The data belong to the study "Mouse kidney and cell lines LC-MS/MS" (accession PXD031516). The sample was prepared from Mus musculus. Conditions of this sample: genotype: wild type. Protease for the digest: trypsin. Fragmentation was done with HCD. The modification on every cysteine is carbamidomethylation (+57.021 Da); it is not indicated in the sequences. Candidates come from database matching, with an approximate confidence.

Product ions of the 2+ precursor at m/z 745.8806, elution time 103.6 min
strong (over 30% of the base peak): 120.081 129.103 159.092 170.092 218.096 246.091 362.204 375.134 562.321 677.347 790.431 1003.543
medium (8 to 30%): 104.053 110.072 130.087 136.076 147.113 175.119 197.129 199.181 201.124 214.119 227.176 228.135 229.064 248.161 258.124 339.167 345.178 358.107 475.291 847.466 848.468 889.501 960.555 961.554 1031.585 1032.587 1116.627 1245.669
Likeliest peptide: NMELNVLDSLNTK - secure
Chemical formula: C62H107N17O23S
Calculated monoisotopic mass: 1489.7446 Da
Intensity explained: 64%
Bond coverage: 11 of 12
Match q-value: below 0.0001
Residues the ladder does not order: N1-M2
What each peak is:
* 104.053 = imm M
* 129.103 = y1-H2O+
* 130.087 = y1-NH3+
* 147.113 = y1+
* 201.124 = internal SL
* 214.119 = internal NV
* 218.096 = a2+
* 228.135 = internal LN
* 229.064 = b2-NH3+
* 246.091 = b2+
* 248.161 = y2+
* 345.178 = y3-NH3+
* 358.107 = b3-NH3+
* 362.204 = y3+
* 375.134 = b3+
* 475.291 = y4+
* 562.321 = y5+
* 677.347 = y6+
* 790.431 = y7+
* 889.501 = y8+
* 1003.543 = y9+
* 1116.627 = y10+
* 1245.669 = y11+